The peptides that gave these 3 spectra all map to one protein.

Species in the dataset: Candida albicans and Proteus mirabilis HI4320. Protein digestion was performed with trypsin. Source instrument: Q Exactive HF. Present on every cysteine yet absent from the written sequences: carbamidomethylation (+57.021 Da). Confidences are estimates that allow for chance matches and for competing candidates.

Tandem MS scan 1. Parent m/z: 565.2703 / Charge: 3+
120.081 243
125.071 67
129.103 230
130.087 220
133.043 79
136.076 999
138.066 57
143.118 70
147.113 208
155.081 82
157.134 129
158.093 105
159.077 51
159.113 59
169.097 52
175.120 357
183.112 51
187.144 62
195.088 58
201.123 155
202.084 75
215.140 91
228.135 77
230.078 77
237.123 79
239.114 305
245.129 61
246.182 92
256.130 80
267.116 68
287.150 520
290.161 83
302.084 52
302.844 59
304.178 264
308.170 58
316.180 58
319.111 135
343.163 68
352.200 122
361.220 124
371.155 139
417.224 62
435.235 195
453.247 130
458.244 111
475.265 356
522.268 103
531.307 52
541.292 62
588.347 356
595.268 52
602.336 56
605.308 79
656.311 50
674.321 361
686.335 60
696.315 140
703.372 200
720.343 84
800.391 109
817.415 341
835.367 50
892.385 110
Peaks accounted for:
y1 +R 175.120
y3 +SV 361.220
y4 +N 475.265
y5 +L 588.347
y6 +D 703.372
y7 +N 817.415
b2 +HT 239.114
b3 +L 352.200
b4 +T 453.247
y1-NH3 158.093
y7-NH3 800.391
b4-H2O 435.235
b5-H2O 595.268
b6-H2O 696.315
int(TL-CO) 187.144
int(NS) 202.084
int(TL) 215.140
int(LN) 228.135
int(ND) 230.078
int(NDL) 343.163
Imm-C(cam) 133.043
Imm-Y 136.076
First choice: HTLTCTYNDLNSVR (prob. 0.99)

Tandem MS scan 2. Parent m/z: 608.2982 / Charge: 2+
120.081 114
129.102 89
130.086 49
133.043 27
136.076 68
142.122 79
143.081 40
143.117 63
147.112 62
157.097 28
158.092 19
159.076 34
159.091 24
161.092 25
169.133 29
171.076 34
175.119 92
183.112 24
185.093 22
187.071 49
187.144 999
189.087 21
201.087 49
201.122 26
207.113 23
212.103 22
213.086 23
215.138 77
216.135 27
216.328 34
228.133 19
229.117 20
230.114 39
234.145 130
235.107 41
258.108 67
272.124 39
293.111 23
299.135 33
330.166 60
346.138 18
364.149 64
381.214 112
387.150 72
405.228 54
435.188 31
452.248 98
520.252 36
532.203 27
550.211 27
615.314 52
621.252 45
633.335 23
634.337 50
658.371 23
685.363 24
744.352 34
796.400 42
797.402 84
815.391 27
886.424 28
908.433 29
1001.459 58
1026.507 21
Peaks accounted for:
y1 +K 147.112
y2 +S 234.145
y3 +F 381.214
y4 +A 452.248
y5 +Y 615.314
y6 +E 744.352
y7 +A 815.391
y8 +A 886.424
y9 +D 1001.459
b2 +TI 215.138
b3 +D 330.166
y1-H2O 129.102
y1-NH3 130.086
y2-H2O 216.135
a2 187.144
int(AA) 143.081
int(DA-CO) 159.076
int(DA) 187.071
int(AE) 201.087
int(ID-CO) 201.122
int(YA-CO) 207.113
int(ID) 229.117
int(YA) 235.107
int(DAA) 258.108
int(AAE) 272.124
int(EY) 293.111
int(AEY-H2O) 346.138
int(AEY) 364.149
int(DAAE) 387.150
int(AAEY) 435.188
Imm-F 120.081
Imm-Y 136.076
First choice: TIDAAEYAFSK (prob. 0.99)
Likely interfering peptide: STTQYLDVMR, 2+, precursor 607.30. Ions: y1 175.119, b2 189.087, y3 405.228, y4 520.252, y5 633.335, y6 796.400, b8 908.433

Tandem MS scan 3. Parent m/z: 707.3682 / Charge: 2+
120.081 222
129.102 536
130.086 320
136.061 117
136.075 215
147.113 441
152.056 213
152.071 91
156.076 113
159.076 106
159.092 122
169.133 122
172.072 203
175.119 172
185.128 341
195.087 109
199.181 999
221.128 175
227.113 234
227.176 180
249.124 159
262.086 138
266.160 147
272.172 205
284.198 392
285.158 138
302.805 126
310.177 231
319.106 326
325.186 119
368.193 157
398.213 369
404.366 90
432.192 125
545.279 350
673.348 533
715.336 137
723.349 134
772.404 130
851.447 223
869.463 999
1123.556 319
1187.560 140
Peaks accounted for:
y1 +K 147.113
y4 +GGH 398.213
y7 +GAF 673.348
y8 +V 772.404
y13 1187.560
b2 +II 227.176
b3 +G 284.198
b6 +GGM(ox) 545.279
b10 869.463
y1-H2O 129.102
y1-NH3 130.086
y2-H2O 266.160
b10-H2O 851.447
a2 199.181
int(GGG) 172.072
int(GH) 195.087
int(GGM(ox)) 262.086
int(IGGG) 285.158
int(GGGM(ox)) 319.106
int(PVGA) 325.186
Imm-F 120.081
First choice: IIGGGM(ox)PVGAFGGHK (prob. 0.99)

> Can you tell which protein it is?
Glutamate-1-semialdehyde 2,1-aminomutase (hemL, B4EUE1, Proteus mirabilis).

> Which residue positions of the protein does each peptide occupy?
HTLTCTYNDLNSVR (175-188), IIGGGMPVGAFGGHK (266-280), TIDAAEYAFSK (415-425).

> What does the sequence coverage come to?
Sequence coverage: 40/428 residues, 9%.